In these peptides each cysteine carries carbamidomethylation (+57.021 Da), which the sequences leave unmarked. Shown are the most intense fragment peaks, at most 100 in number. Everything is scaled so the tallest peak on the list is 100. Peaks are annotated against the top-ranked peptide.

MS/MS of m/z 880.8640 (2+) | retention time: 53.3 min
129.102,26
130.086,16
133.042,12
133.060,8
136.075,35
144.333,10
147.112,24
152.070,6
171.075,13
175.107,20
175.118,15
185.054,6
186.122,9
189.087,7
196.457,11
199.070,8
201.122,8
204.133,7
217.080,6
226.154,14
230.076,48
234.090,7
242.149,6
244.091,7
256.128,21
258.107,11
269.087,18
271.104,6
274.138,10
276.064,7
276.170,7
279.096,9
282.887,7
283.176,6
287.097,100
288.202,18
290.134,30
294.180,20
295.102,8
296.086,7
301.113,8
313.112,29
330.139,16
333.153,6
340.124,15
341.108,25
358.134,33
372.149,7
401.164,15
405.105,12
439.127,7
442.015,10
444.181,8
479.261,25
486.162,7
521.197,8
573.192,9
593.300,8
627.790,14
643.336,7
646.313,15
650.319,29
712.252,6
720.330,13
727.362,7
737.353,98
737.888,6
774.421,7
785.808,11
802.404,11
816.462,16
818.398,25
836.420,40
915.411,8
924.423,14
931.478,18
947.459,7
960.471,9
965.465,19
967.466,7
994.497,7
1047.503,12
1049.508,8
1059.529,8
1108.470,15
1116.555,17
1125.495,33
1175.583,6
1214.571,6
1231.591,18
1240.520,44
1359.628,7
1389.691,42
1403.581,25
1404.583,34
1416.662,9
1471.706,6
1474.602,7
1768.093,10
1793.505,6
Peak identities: 147.112 (y1 +K); 294.180 (y2 +F); 479.261 (y4 +GQ); 593.300 (y5 +N); 650.319 (y6 +G); 737.353 (y7 +S); 836.420 (y8 +V); 965.465 (y9 +E); 1125.495 (y10 +C); 1240.520 (y11 +D); 1403.581 (y12 +Y); 230.076 (b2 +DN); 287.097 (b3 +G); 358.134 (b4 +A); 521.197 (b5 +Y); 129.102 (y1-H2O); 130.086 (y1-NH3); 276.170 (y2-H2O); 720.330 (y7-NH3); 947.459 (y9-H2O); 1108.470 (y10-NH3); 269.087 (b3-H2O); 340.124 (b4-H2O); 341.108 (b4-NH3); 330.139 (a4); 276.064 (DC internal); 279.096 (YD internal); 333.153 (GQF internal); 405.105 (DCE internal); 439.127 (YDC internal); 133.042 (C(cam) immonium); 136.075 (Y immonium); 1404.583 (y12+i)
Peptide candidates: {"DNGAYDCEVSGNGQFK": 0.99}
Mods: only the fixed ones; Formula: C72H105N21O29S; Monoisotopic mass: 1759.7108 Da; Precursor mass error: +1.5 ppm; Intensity explained: 53%; Cleavages seen: 13 of 15; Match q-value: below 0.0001; Observed mass: 1759.713 Da

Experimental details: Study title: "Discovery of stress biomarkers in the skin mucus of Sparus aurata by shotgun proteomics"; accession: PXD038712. The sample derives from Sparus aurata. Experimental condition: material: skin mucus; treatment: hypoxia. The protease used was trypsin. The experiment used Q Exactive as its mass spectrometer.